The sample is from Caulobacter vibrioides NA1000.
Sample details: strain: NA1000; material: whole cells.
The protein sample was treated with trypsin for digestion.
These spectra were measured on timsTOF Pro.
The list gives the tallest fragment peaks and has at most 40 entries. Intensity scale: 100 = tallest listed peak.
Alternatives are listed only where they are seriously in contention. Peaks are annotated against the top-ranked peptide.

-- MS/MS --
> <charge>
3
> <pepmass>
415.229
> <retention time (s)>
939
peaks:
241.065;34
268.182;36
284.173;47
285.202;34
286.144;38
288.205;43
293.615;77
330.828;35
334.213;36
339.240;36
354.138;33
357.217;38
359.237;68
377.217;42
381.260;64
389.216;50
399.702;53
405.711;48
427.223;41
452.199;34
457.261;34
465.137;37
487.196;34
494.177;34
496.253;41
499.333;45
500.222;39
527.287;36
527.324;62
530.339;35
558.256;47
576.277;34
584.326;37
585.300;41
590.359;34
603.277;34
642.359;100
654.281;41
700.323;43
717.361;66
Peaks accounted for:
  268.182 b2-NH3
  285.202 b2
  288.205 y2
  359.237 y3
  381.260 b3-NH3
  499.333 a4
  527.324 b4
  584.326 y5-H2O
  585.300 y5-NH3
  642.359 b5
  700.323 y6-NH3
  717.361 y6
Match: KRLEDQDALR
Confidence in the match: near certain
Not ruled out: none found
Mods: none
Calculated monoisotopic mass: 1242.6680 Da
Share of listed intensity explained: 36%
Cleavages seen: 5 of 9
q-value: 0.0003
Source protein: Phosphohydrolase, Icc family (CCNA_01216, A0A0H3C7L2)
Position in protein: 197-206
Observed mass: 1242.665 Da